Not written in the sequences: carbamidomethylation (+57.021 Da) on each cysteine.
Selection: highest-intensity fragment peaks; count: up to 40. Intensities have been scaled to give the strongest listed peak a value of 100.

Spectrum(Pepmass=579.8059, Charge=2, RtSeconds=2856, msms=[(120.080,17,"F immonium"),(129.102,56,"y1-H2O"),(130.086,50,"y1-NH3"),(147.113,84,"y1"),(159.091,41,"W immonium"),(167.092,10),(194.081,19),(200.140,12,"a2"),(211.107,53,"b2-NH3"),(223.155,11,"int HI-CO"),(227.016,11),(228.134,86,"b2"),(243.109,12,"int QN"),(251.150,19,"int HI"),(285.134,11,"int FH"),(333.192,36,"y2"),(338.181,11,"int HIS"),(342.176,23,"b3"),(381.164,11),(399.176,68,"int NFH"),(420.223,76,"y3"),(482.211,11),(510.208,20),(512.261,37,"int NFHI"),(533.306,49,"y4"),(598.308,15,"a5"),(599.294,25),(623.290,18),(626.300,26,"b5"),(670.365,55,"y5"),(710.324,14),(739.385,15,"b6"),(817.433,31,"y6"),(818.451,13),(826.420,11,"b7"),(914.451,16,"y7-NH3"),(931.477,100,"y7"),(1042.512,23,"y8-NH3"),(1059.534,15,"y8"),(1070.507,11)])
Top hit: VQNFHISWK, probability 0.99
Modifications: none | Explained intensity: 87% | Bond coverage: 8 of 8 | Protein match: Alpha-actinin-4 (ACTN4, O43707) | Species: Homo sapiens | Stretches of unproven order: none

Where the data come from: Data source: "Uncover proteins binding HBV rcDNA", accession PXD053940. This sample is of Homo sapiens origin. The sample: strain: HepG2-NTCP-K7; material: cell extract; time: 5 min; extract: streptavidin bead pull-down, urea elution. Proteolytic enzyme: trypsin. Which instrument and fragmentation? Orbitrap Exploris 480 and HCD.